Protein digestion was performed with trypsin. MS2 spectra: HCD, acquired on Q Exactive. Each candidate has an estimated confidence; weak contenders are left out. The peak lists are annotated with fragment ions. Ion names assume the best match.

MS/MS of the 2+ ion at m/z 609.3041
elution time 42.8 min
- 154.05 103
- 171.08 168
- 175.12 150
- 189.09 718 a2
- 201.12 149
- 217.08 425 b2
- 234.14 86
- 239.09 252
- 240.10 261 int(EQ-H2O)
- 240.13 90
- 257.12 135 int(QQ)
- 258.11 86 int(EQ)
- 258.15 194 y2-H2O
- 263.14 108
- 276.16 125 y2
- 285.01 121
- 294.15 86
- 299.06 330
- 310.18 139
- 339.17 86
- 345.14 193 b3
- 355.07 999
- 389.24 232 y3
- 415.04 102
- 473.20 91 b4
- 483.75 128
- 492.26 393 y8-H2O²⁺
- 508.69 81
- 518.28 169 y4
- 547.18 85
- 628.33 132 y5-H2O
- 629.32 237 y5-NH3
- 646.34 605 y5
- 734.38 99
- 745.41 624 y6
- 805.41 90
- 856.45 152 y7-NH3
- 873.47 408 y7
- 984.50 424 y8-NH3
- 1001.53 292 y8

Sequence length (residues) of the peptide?
10 amino acid residues.

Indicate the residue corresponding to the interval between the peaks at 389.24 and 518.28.
Here the gap is 129.04, a match for glutamate (E) with its residue mass of 129.04.

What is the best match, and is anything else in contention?
SEQQVQELEK, 99%

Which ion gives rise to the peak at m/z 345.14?
m/z 345.14: b3, the first 3 residues (SEQ), charge 1+.